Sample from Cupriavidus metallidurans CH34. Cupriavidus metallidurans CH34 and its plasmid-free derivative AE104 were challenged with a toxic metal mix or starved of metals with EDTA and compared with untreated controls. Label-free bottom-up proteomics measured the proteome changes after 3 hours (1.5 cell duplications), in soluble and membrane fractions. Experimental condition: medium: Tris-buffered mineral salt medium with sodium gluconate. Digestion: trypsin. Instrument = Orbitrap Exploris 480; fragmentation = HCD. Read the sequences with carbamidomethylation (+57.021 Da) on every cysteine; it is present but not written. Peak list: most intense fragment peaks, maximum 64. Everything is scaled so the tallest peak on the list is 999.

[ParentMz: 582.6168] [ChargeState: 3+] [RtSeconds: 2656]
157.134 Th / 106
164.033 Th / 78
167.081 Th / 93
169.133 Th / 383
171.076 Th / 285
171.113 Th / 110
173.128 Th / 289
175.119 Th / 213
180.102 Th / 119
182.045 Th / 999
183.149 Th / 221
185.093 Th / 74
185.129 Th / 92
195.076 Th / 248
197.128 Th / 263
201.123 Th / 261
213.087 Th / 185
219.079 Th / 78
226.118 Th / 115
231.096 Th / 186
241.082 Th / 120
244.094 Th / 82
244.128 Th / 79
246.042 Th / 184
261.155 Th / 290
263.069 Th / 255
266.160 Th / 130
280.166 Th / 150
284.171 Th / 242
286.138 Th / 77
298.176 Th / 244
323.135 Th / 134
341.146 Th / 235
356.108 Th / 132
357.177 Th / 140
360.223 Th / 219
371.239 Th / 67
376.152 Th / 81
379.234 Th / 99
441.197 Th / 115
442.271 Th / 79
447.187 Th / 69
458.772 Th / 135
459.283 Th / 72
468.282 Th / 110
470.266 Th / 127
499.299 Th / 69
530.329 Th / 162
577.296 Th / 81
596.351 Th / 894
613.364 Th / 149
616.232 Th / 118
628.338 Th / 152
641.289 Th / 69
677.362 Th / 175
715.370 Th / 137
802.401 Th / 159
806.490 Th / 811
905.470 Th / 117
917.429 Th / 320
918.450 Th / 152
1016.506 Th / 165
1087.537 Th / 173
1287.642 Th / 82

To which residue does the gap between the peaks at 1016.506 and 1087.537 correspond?
Gap 71.031: alanine (A), residue mass 71.037.

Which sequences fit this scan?
DM[Oxidation]PVTVAVDSSGTSVHK
Estimated confidence: 0.99
Alternative assignments: none

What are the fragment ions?
284.171: y(2), 470.266: y(4), 628.338: y(6), 715.370: y(7), 802.401: y(8), 917.429: y(9), 1016.506: y(10), 1087.537: y(11), 1287.642: y(13), 263.069: b(2), 266.160: y(2)-18, 641.289: b(6)-18

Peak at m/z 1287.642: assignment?
The ion observed at m/z 1287.642 is y(13). It represents the last 13 residues (TVAVDSSGTSVHK), charge 1+.

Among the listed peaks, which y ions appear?
y2, y4, y6, y7, y8, y9, y10, y11 and y13.

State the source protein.
Fumarate hydratase class I (fumA, Q1LL24), residues 487 to 503.